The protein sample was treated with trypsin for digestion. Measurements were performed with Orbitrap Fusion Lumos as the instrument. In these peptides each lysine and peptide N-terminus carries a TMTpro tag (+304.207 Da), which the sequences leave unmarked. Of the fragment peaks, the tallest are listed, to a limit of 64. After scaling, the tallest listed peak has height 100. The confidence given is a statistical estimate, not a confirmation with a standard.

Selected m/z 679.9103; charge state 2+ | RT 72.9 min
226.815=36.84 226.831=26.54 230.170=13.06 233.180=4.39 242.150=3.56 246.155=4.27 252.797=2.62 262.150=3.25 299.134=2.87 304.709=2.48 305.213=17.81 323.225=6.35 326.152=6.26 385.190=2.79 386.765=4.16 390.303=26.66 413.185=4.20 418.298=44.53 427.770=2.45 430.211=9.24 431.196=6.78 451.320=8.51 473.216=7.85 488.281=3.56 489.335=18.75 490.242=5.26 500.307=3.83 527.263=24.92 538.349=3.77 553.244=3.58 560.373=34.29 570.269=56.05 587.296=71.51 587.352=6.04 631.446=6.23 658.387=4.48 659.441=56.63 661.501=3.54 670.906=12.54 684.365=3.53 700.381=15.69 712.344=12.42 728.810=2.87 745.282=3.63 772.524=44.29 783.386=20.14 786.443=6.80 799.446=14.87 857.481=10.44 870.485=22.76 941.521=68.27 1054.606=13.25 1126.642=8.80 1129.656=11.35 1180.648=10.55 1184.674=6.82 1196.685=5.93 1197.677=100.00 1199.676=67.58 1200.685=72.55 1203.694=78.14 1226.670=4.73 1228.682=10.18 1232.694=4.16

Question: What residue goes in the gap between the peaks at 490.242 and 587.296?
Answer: The match is proline (P): gap 97.054, residue mass 97.053.

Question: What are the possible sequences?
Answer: IAAVIPPMSR (confidence 99%)

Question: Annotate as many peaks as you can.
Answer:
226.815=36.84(?) 226.831=26.54(?) 230.170=13.06(?) 233.180=4.39(?) 242.150=3.56(int AAV) 246.155=4.27(?) 252.797=2.62(?) 262.150=3.25(y2+) 299.134=2.87(?) 304.709=2.48(?) 305.213=17.81(tag ion) 323.225=6.35(?) 326.152=6.26(int PPM) 385.190=2.79(?) 386.765=4.16(?) 390.303=26.66(a1+) 413.185=4.20(int PPMS) 418.298=44.53(b1+) 427.770=2.45(?) 430.211=9.24(?) 431.196=6.78(?) 451.320=8.51(?) 473.216=7.85(y4-NH3+) 488.281=3.56(?) 489.335=18.75(b2+) 490.242=5.26(y4+) 500.307=3.83(?) 527.263=24.92(?) 538.349=3.77(?) 553.244=3.58(?) 560.373=34.29(b3+) 570.269=56.05(y5-NH3+) 587.296=71.51(y5+) 587.352=6.04(?) 631.446=6.23(a4+) 658.387=4.48(?) 659.441=56.63(b4+) 661.501=3.54(?) 670.906=12.54(precursor-H2O++) 684.365=3.53(?) 700.381=15.69(y6+) 712.344=12.42(?) 728.810=2.87(?) 745.282=3.63(?) 772.524=44.29(b5+) 783.386=20.14(?) 786.443=6.80(?) 799.446=14.87(y7+) 857.481=10.44(?) 870.485=22.76(y8+) 941.521=68.27(y9+) 1054.606=13.25(?) 1126.642=8.80(?) 1129.656=11.35(?) 1180.648=10.55(?) 1184.674=6.82(?) 1196.685=5.93(?) 1197.677=100.00(?) 1199.676=67.58(?) 1200.685=72.55(?) 1203.694=78.14(?) 1226.670=4.73(?) 1228.682=10.18(?) 1232.694=4.16(?)
Apparently also in the isolation window: YDEAPSNVAQAVIEAR (3+), giving y2+ 246.16, y4+ 488.28, y5+ 587.35, y6+ 658.39, b3+ 712.34, b4+ 783.39, y7+ 786.44, y8+ 857.48